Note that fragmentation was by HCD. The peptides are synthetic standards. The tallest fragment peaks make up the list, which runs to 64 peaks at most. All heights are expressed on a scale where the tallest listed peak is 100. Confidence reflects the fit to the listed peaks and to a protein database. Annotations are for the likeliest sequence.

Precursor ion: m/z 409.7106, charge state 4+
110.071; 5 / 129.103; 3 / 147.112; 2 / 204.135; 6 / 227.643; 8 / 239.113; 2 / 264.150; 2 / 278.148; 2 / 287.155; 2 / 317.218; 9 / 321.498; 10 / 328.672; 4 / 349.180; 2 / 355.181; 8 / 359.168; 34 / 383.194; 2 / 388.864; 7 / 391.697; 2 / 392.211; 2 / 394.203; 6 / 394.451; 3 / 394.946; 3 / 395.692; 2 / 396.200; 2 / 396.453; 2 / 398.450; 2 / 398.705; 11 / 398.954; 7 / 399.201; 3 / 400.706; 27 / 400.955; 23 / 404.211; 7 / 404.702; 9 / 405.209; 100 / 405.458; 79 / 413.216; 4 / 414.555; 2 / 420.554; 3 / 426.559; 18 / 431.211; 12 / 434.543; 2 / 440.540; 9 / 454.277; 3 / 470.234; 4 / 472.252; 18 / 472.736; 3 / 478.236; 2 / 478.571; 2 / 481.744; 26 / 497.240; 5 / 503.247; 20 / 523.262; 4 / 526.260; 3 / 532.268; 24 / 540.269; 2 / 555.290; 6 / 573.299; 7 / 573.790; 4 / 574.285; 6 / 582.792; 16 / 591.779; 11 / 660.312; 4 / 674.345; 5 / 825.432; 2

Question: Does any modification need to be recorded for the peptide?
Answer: None to report.

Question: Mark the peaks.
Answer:
- imm H, 110.071
- y1-18, 129.103
- y1, 147.112
- y2, 204.135
- y4^2, 227.643
- internal TH, 239.113
- b5-18^2, 278.148
- b5^2, 287.155
- y3, 317.218
- y8^3, 321.498
- b6-18^2, 328.672
- y9^3, 355.181
- b3, 359.168
- y10^3, 388.864
- y7-18^2, 404.211
- y7-17^2, 404.702
- p-18^4, 405.209
- p-17^4, 405.458
- y7^2, 413.216
- y11^3, 426.559
- internal DLTT, 431.211
- b11^3, 440.540
- y4, 454.277
- b8^2, 470.234
- b4, 472.252
- y8-18^2, 472.736
- b12^3, 478.236
- b12^3 13C, 478.571
- y8^2, 481.744
- b13^3, 497.240
- y9-18^2, 523.262
- y9^2, 532.268
- b5-18, 555.290
- b5, 573.299
- y10-18^2, 573.790
- y10^2, 582.792
- b10^2, 591.779
- b11^2, 660.312
- b6, 674.345

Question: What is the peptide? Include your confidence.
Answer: RSDLTTHQQDHLGK
Reliability: near certain, 99%

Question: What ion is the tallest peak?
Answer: The peak at m/z 405.209 comes from p-18^4, that is, the whole peptide after loss of water.

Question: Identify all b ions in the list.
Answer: b3, b4, b5, b6, b8, b10, b11, b12 and b13.

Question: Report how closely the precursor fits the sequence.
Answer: By calculation the m/z is 409.7104, which means an error of +0.5 ppm.